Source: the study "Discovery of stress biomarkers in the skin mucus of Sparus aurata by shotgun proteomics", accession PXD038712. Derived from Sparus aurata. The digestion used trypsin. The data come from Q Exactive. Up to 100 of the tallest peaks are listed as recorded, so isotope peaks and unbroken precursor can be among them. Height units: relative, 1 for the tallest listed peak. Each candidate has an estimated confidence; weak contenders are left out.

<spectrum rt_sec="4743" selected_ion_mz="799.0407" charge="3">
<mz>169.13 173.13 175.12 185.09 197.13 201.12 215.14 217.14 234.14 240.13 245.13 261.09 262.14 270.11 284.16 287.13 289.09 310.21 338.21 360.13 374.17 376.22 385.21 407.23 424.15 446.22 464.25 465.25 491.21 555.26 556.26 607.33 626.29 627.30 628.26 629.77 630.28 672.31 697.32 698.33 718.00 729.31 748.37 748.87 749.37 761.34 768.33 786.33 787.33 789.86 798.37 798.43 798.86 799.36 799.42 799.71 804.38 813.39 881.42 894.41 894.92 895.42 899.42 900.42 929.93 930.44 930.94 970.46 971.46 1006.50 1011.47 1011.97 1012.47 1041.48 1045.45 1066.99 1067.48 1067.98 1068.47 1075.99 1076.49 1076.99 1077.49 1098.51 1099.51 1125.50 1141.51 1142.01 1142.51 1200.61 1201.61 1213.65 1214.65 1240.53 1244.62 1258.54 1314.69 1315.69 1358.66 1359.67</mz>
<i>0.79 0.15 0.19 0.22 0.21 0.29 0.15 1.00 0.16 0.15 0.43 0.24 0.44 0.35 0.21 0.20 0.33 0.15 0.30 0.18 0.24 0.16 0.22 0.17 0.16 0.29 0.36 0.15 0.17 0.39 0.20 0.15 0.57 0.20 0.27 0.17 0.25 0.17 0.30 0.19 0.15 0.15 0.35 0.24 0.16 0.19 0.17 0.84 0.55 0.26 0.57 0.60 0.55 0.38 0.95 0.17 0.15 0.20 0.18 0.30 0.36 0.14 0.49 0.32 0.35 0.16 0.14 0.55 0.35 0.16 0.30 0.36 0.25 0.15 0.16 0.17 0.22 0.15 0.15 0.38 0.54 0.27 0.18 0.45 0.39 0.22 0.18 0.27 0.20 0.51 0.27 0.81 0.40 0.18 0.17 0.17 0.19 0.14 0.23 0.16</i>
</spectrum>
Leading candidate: IMEYAYEHNMATLRPEPSDK
How sure: confident, 99%
Modifications: none
Formula: C104H159N27O34S2
Matched intensity: 32%
Bond coverage: 11 of 19
Source protein: Malic enzyme (ME1, A0A671WEK4)
Residues: 542-561
Precursor neutral mass: 2394.100 Da
Peak annotations:
mz,ion
217.14,a2
1076.49,y18++ isotope
262.14,y2
245.13,b2
1075.99,y18++
894.92,y15++ isotope
1011.97,y17++ isotope
748.37,y13++
929.93,y16++
1011.47,y17++
894.41,y15++
446.22,y4
1076.99,y18++ 2nd isotope
1142.01,y19++ isotope
1012.47,y17++ 2nd isotope
748.87,y13++ isotope
374.17,b3
1358.66,y12
1067.48,y18-H2O++ isotope
1142.51,y19++ 2nd isotope
761.34,y19+++
1077.49,y18++ 3rd isotope
1141.51,y19++
1244.62,y11
672.31,y6
1066.99,y18-H2O++
424.15,internal MEY
930.44,y16++ isotope
749.37,y13++ 2nd isotope
1359.67,y12 isotope
1067.98,y18-H2O++ 2nd isotope
804.38,y14-NH3++
930.94,y16++ 2nd isotope
895.42,y15++ 2nd isotope